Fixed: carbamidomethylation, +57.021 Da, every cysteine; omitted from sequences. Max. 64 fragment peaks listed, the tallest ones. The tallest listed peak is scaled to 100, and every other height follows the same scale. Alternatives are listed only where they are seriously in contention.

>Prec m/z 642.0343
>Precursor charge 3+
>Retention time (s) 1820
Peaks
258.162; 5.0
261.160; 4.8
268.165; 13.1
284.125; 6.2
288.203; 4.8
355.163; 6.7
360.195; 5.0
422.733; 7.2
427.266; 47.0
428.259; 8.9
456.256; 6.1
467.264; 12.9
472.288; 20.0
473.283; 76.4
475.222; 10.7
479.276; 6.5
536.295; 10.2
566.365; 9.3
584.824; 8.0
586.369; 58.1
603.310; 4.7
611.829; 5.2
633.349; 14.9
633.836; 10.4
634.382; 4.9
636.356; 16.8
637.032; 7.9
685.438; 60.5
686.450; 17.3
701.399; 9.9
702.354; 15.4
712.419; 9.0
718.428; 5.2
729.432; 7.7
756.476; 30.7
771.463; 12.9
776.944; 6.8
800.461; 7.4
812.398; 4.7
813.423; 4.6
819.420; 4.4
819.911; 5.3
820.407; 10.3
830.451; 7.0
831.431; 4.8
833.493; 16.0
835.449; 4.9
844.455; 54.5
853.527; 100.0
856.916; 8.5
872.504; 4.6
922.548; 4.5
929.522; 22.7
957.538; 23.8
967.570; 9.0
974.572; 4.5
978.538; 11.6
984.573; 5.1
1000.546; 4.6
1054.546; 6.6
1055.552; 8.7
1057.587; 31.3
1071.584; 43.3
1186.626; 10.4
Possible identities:
- AAVKPVYDLNPAVLGQLR (prob. 90%)
Molecular formula: C88H146N24O24; Monoisotopic mass: 1923.0942 Da; Mass error: -6.8 ppm; Bonds covered: 10 of 17; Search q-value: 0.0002; Protein match: HDIG domain protein (MXAN_4737, Q1D374); Residues whose order the peaks leave open: A1-V6, G15-Q16, L17-R18
Fragment ions:
| m/z | ion |
|---|---|
| 268.165 | PAV internal |
| 288.203 | y2+ |
| 360.195 | PVY internal |
| 422.733 | b8++ |
| 427.266 | y8++ |
| 456.256 | y4-NH3+ |
| 473.283 | y4+ |
| 475.222 | PVYD internal |
| 479.276 | b9++ |
| 536.295 | b10++ |
| 566.365 | b6+ |
| 584.824 | b11++ |
| 586.369 | y5+ |
| 611.829 | b12-NH3++ |
| 685.438 | y6+ |
| 729.432 | b7+ |
| 756.476 | y7+ |
| 844.455 | b8+ |
| 853.527 | y8+ |
| 957.538 | b9+ |
| 967.570 | y9+ |
| 1071.584 | b10+ |

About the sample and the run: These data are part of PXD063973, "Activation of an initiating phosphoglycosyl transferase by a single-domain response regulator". The specimen is from Myxococcus xanthus DK 1622. Experimental condition: strain: DK1622 background; material: cells. Protease for the digest: trypsin. The measurements used Orbitrap Exploris 480 as the mass spectrometer and HCD for fragmentation.